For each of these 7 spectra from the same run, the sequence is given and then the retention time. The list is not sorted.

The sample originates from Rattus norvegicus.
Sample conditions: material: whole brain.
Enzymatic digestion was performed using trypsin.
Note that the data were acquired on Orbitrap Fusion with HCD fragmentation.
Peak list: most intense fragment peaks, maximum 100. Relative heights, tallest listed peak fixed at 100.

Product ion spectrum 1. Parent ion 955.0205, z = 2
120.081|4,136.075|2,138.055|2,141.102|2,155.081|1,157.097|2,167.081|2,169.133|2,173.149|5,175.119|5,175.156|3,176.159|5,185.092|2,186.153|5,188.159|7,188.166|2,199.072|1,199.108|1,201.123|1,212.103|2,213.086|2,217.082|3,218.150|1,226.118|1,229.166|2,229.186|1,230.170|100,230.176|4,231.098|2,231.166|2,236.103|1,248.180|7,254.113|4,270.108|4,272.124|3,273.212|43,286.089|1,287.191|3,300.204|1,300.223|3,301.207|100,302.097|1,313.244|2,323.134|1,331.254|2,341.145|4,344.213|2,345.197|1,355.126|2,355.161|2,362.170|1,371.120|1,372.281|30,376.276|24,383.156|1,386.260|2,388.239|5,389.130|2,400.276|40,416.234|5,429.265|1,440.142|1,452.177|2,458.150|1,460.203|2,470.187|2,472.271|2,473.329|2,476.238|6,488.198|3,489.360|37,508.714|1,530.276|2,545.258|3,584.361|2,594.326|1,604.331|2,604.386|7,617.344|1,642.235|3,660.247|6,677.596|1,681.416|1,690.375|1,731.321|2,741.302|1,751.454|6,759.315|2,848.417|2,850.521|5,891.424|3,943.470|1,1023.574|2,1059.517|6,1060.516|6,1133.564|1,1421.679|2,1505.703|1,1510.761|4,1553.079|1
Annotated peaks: 376.28 y1 +K[TMT6plex]; 489.36 y2 +L; 604.39 y3 +D; 751.45 y4 +F; 850.52 y5 +V; 301.21 b1 +[TMT6plex]-A; 400.28 b2 +V; 584.36 b4 +PS; 1059.52 b9; 273.21 a1; 372.28 a2; 157.10 internal PS-CO; 167.08 internal PS-H2O; 185.09 internal PS; 199.07 internal SE-H2O; 217.08 internal SE; 254.11 internal PSS-H2O; 272.12 internal PSS; 302.10 internal EGD; 362.17 internal DVF; 389.13 internal SEGD; 488.20 internal PSSSE; 120.08 imm F; 230.17 cleaved tag; 1060.52 b9+i
Interpretation: [TMT6plex]-AVPSSSEGDVFDLK[TMT6plex] - confident, 99%
RT: 42.0 min

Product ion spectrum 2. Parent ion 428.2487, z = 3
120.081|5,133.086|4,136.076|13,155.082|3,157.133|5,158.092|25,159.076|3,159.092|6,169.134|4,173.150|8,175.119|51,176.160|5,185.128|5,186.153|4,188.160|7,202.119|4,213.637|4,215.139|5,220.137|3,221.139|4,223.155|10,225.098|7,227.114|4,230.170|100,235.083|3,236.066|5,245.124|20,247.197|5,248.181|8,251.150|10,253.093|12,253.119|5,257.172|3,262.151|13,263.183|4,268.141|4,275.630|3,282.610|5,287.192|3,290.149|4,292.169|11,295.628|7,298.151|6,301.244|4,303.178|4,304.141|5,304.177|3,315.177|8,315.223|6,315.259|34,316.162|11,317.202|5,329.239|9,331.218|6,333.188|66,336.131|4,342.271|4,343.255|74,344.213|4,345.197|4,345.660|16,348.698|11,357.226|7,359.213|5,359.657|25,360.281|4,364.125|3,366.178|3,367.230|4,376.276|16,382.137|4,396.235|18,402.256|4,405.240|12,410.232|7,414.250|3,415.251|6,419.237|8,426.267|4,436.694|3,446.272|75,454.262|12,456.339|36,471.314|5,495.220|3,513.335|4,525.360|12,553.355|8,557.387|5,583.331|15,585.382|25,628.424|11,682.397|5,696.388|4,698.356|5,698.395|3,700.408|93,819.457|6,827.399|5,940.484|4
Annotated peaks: 175.12 y1 +R; 262.15 y2 +S; 333.19 y3 +A; 446.27 y4 +L; 583.33 y5 +H; 292.17 y5²⁺; 698.36 y6 +D; 827.40 y7 +E; 940.48 y8 +I; 343.26 b1 +[TMT6plex]-I; 456.34 b2 +I; 585.38 b3 +E; 700.41 b4 +D; 419.24 b5²⁺ +H; 158.09 y1-NH3; 245.12 y2-NH3; 315.18 y3-H2O; 316.16 y3-NH3; 682.40 b4-H2O; 819.46 b5-H2O; 410.23 b5-H2O²⁺; 315.26 a1; 557.39 a3; 157.13 internal LA-CO; 159.08 internal AS; 185.13 internal LA; 223.16 internal HL-CO; 225.10 internal DH-CO; 251.15 internal HL; 253.09 internal DH; 364.13 internal EDH-H2O; 366.18 internal DHL; 382.14 internal EDH; 495.22 internal IEDH; 230.17 cleaved tag
Interpretation: [TMT6plex]-IIEDHLASR - confident, 99%
RT: 22.5 min

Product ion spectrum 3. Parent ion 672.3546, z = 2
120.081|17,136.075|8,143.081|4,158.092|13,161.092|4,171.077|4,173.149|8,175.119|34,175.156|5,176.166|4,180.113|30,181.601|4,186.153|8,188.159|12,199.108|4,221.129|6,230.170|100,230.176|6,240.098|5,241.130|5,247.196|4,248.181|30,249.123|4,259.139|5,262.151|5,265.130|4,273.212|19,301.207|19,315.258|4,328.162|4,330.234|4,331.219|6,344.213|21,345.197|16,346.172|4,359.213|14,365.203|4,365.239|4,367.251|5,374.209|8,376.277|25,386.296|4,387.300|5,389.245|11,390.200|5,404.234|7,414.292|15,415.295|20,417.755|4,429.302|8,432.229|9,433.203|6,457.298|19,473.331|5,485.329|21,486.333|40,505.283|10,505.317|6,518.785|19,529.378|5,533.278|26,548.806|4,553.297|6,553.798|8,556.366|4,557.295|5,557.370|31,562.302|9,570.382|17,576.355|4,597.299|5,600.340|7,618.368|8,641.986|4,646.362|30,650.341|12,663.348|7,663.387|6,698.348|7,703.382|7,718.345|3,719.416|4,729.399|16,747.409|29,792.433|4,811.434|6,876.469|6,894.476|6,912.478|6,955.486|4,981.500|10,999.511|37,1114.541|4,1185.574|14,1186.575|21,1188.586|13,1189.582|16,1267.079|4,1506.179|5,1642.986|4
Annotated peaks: 175.12 y1 +R; 597.30 y5; 698.35 y6 +T; 811.43 y7 +I; 912.48 y8 +T; 999.51 y9 +S; 345.20 b1 +[TMT6plex]-D; 432.23 b2 +S; 533.28 b3 +T; 646.36 b4 +I; 747.41 b5 +T; 894.48 b6 +F; 158.09 y1-NH3; 259.14 y2-NH3; 346.17 y3-NH3; 433.20 y4-NH3; 729.40 b5-H2O; 876.47 b6-H2O; 404.23 a2; 505.28 a3; 618.37 a4; 719.42 a5; 663.35 p-H2O²⁺; 120.08 imm F; 230.17 cleaved tag
Interpretation: [TMT6plex]-DSTITFSSTR - confident, 99%
RT: 23.7 min

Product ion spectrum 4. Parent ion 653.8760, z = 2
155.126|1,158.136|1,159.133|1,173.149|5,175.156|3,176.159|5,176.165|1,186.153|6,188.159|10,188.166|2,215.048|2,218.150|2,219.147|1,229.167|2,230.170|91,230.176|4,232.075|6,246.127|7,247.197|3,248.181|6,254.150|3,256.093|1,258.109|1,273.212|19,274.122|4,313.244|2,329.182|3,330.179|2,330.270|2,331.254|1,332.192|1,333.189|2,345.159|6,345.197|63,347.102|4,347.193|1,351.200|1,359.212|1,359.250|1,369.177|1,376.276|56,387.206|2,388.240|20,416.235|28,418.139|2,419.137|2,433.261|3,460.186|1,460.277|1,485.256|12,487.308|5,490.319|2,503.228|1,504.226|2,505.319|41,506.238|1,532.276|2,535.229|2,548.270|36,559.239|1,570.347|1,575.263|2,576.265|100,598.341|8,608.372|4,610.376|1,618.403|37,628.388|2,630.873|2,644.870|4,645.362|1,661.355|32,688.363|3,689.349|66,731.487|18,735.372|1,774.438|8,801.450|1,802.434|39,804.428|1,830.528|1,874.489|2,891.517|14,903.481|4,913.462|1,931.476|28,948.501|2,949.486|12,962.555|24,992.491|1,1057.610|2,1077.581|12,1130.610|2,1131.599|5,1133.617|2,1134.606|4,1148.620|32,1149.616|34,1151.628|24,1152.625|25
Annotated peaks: 376.28 y1 +K[TMT6plex]; 505.32 y2 +E; 618.40 y3 +I; 731.49 y4 +I; 891.52 y5 +C[Carbamidomethyl]; 962.56 y6 +A; 345.20 b1 +[TMT6plex]-D; 416.24 b2 +A; 576.27 b3 +C[Carbamidomethyl]; 689.35 b4 +I; 802.43 b5 +I; 931.48 b6 +E; 359.25 y1-NH3; 487.31 y2-H2O; 874.49 y5-NH3; 913.46 b6-H2O; 388.24 a2; 548.27 a3; 661.36 a4; 774.44 a5; 903.48 a6; 644.87 p-H2O²⁺; 645.36 p-NH3²⁺; 232.08 internal AC[Carbamidomethyl]; 246.13 internal C[Carbamidomethyl]I-CO; 274.12 internal C[Carbamidomethyl]I; 345.16 internal AC[Carbamidomethyl]I; 387.21 internal C[Carbamidomethyl]II; 230.17 cleaved tag
Interpretation: [TMT6plex]-DAC[Carbamidomethyl]IIEK[TMT6plex] - confident, 99%
RT: 26.8 min

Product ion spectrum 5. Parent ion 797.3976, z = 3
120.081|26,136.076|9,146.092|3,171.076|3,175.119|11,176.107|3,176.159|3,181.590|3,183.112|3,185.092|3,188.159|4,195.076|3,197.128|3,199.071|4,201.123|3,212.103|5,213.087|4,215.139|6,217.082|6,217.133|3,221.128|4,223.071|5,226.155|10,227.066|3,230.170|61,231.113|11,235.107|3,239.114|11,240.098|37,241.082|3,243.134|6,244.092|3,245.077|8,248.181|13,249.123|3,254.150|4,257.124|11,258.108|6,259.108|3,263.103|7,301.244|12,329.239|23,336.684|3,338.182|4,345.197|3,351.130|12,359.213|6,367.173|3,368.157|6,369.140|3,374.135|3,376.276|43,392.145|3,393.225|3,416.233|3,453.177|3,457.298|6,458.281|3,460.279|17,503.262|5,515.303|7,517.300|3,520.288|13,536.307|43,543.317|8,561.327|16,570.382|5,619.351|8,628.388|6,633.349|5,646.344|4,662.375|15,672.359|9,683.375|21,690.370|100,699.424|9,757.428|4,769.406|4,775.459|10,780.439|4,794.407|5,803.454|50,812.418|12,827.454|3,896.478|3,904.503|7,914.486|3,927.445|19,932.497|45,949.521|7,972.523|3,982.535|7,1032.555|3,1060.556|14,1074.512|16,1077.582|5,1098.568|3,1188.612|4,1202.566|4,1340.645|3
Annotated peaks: 376.28 y1 +K[TMT6plex]; 536.31 y2 +C[Carbamidomethyl]; 683.38 y3 +F; 812.42 y4 +E; 927.45 y5 +D; 1074.51 y6 +F; 1202.57 y7 +Q; 329.24 b1 +[TMT6plex]-V; 460.28 b2 +M; 561.33 b3 +T; 690.37 b4 +E; 803.45 b5 +L; 932.50 b6 +E; 1060.56 b7 +Q; 1188.61 b8 +Q; 794.41 y4-H2O; 543.32 b3-H2O; 672.36 b4-H2O; 914.49 b6-H2O; 301.24 a1; 662.38 a4; 775.46 a5; 904.50 a6; 1032.56 a7; 215.14 internal EL-CO; 217.08 internal DE-CO; 227.07 internal DE-H2O; 235.11 internal FD-CO; 240.10 internal EQ-H2O; 243.13 internal EL; 245.08 internal DE; 257.12 internal QQ; 258.11 internal EQ; 263.10 internal FD; 374.14 internal FDE-H2O; 392.15 internal FDE; 120.08 imm F; 230.17 cleaved tag
Interpretation: [TMT6plex]-VMTELEQQQFDEFC[Carbamidomethyl]K[TMT6plex] - confident, 99%
RT: 50.2 min

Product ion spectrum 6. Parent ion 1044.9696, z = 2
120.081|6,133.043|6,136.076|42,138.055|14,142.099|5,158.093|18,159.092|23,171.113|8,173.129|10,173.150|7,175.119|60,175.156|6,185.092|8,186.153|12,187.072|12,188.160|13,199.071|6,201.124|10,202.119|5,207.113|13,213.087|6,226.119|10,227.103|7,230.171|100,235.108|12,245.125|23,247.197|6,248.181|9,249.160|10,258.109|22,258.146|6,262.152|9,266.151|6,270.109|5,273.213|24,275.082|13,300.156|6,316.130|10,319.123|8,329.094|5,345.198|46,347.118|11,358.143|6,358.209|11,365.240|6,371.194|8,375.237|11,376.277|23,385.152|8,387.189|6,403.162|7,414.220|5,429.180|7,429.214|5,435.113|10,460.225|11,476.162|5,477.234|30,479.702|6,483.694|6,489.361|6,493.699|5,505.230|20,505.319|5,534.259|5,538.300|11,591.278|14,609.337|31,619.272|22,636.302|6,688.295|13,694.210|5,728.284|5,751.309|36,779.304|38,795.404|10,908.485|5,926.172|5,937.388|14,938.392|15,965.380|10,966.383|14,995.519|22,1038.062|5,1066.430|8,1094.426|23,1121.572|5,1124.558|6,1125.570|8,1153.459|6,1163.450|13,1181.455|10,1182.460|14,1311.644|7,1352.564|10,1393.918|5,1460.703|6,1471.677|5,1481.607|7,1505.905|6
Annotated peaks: 175.12 y1 +R; 262.15 y2 +S; 375.24 y3 +L; 538.30 y4 +Y; 609.34 y5 +A; 795.40 y7 +GE; 908.49 y8 +L; 995.52 y9 +S; 1124.56 y10 +E; 345.20 b1 +[TMT6plex]-D; 505.23 b2 +C[Carbamidomethyl]; 619.27 b3 +N; 779.30 b4 +C[Carbamidomethyl]; 965.38 b5 +W; 1094.43 b6 +E; 1181.46 b7 +S; 158.09 y1-NH3; 245.13 y2-NH3; 358.21 y3-NH3; 1163.45 b7-H2O; 477.23 a2; 591.28 a3; 751.31 a4; 937.39 a5; 1066.43 a6; 1153.46 a7; 171.11 internal LG; 173.13 internal SL-CO; 187.07 internal GE; 201.12 internal SL; 207.11 internal AY-CO; 235.11 internal AY; 258.11 internal GEA; 258.15 internal SLG; 275.08 internal C[Carbamidomethyl]N; 300.16 internal LGE; 316.13 internal WE; 319.12 internal C[Carbamidomethyl]W-CO; 347.12 internal C[Carbamidomethyl]W; 371.19 internal LGEA; 385.15 internal WES-H2O; 387.19 internal ESLG; 403.16 internal WES; 435.11 internal C[Carbamidomethyl]NC[Carbamidomethyl]; 476.16 internal C[Carbamidomethyl]WE; 133.04 imm C(cam); 136.08 imm Y; 159.09 imm W; 230.17 cleaved tag; 938.39 a5+i; 1125.57 y10+i; 1182.46 b7+i
Interpretation: [TMT6plex]-DC[Carbamidomethyl]NC[Carbamidomethyl]WESLGEAYLSR - confident, 99%
RT: 49.0 min

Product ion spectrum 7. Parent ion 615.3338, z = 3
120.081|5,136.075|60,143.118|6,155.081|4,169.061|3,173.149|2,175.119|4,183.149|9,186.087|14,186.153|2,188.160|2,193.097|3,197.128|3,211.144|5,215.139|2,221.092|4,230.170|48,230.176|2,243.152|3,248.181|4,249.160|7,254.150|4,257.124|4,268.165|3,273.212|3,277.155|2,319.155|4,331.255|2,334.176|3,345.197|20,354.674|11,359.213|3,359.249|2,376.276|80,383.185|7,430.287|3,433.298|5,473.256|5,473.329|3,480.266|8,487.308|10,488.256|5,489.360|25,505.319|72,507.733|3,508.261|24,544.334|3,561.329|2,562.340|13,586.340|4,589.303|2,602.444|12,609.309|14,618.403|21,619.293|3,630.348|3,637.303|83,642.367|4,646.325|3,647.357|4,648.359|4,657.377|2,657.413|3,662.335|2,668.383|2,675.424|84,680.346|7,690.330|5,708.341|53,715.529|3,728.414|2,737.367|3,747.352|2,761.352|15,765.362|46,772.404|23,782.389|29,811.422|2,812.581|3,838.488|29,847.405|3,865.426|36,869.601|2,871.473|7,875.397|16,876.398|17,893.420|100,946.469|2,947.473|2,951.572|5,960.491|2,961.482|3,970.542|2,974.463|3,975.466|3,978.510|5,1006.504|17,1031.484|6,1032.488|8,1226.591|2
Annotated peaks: 376.28 y1 +K[TMT6plex]; 505.32 y2 +E; 618.40 y3 +L; 675.42 y4 +G; 838.49 y5 +Y; 951.57 y6 +L; 345.20 b1 +[TMT6plex]-D; 508.26 b2 +Y; 637.30 b3 +E; 708.34 b4 +A; 765.36 b5 +G; 893.42 b6 +Q; 1006.50 b7 +L; 1226.59 b9 +YG; 359.25 y1-NH3; 487.31 y2-H2O; 657.41 y4-H2O; 619.29 b3-H2O; 690.33 b4-H2O; 747.35 b5-H2O; 876.40 b6-NH3; 480.27 a2; 609.31 a3; 680.35 a4; 737.37 a5; 865.43 a6; 978.51 a7; 186.09 internal GQ; 193.10 internal YG-CO; 221.09 internal YG; 249.16 internal LY-CO; 257.12 internal AGQ; 277.16 internal LY; 334.18 internal LYG; 136.08 imm Y; 230.17 cleaved tag
Interpretation: [TMT6plex]-DYEAGQLYGLEK[TMT6plex] - confident, 99%
RT: 39.3 min